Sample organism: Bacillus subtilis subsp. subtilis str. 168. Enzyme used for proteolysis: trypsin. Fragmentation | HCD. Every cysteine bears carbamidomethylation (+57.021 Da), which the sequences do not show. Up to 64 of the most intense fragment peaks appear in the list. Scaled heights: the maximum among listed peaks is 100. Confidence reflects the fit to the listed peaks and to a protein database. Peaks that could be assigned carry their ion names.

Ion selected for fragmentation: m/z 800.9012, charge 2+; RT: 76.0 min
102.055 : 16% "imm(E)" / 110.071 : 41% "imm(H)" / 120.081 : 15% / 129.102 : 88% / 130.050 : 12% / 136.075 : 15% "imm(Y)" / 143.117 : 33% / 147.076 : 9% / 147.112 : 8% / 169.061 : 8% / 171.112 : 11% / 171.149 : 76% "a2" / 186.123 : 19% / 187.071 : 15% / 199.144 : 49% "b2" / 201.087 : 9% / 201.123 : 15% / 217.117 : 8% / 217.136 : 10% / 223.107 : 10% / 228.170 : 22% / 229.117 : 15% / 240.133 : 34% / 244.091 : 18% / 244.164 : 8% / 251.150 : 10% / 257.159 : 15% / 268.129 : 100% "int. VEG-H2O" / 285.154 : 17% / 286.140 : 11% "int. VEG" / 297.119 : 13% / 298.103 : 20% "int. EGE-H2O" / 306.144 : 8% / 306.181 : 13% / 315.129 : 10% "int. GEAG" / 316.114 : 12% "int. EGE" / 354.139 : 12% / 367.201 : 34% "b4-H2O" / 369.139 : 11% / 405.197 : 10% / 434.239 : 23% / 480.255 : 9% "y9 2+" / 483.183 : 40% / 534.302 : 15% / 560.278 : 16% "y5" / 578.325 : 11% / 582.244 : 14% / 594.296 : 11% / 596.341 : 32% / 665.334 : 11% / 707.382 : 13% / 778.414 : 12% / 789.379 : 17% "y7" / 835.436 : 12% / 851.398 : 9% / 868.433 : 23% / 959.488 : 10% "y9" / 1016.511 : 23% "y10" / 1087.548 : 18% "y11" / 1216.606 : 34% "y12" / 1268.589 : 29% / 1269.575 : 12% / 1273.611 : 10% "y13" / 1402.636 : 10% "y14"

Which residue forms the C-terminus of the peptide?
Tyrosine, symbol Y.

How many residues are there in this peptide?
Peptide length = 16 residues.

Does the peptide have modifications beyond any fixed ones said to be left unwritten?
No.

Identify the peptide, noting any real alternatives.
VVEGEAGGITQHIGAY [confident]

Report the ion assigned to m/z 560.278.
The peak at m/z 560.278 is y5: the last 5 residues (HIGAY), charge 1+.

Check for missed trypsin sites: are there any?
Count: 0.

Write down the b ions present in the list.
b2.

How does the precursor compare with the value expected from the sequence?
The m/z should be 800.9019 in theory, so the error is -0.9 ppm.